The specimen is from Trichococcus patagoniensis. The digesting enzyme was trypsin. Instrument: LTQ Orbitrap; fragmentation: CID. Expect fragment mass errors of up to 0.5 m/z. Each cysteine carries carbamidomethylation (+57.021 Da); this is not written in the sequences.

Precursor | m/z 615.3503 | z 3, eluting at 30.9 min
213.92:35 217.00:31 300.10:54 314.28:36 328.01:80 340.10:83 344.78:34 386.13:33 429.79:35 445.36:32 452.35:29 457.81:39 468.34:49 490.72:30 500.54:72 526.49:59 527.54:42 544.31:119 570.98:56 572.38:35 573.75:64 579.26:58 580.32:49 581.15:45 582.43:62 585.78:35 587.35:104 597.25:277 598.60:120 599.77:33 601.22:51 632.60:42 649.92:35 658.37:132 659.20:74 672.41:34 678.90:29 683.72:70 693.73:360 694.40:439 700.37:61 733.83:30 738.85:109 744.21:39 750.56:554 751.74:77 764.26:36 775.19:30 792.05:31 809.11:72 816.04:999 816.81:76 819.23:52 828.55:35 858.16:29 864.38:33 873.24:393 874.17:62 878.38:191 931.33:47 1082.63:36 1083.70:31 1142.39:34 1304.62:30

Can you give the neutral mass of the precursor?
The expression (m/z − 1.00728) × 3 evaluates to 1843.029 Da.

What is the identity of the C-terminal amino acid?
Lysine, K.

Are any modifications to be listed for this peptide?
No, nothing to report.

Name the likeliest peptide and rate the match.
VNMLAAVSKDKLEQGLK
Confidence: 0.99

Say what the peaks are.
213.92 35 ?
217.00 31 ?
300.10 54 ?
314.28 36 ?
328.01 80 ?
340.10 83 ?
344.78 34 ?
386.13 33 ?
429.79 35 ?
445.36 32 y4+
452.35 29 ?
457.81 39 ?
468.34 49 ?
490.72 30 ?
500.54 72 ?
526.49 59 ?
527.54 42 ?
544.31 119 y15+++
570.98 56 ?
572.38 35 ?
573.75 64 ?
579.26 58 ?
580.32 49 ?
581.15 45 ?
582.43 62 ?
585.78 35 ?
587.35 104 ?
597.25 277 ?
598.60 120 ?
599.77 33 ?
601.22 51 ?
632.60 42 ?
649.92 35 ?
658.37 132 y12++
659.20 74 ?
672.41 34 ?
678.90 29 ?
683.72 70 ?
693.73 360 y13++
694.40 439 ?
700.37 61 b13++
733.83 30 ?
738.85 109 ?
744.21 39 ?
750.56 554 y14++
751.74 77 ?
764.26 36 ?
775.19 30 ?
792.05 31 ?
809.11 72 ?
816.04 999 y15++
816.81 76 ?
819.23 52 ?
828.55 35 ?
858.16 29 ?
864.38 33 ?
873.24 393 y16++
874.17 62 ?
878.38 191 ?
931.33 47 ?
1082.63 36 ?
1083.70 31 ?
1142.39 34 ?
1304.62 30 ?

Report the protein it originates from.
Alanine--tRNA ligase (alaS, A0A2T5IR94), residues 818 to 834.

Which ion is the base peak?
m/z 816.04 corresponds to y15++, i.e. the last 15 residues (MLAAVSKDKLEQGLK), charge 2+.

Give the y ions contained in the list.
y4, y12, y13, y14, y15 and y16.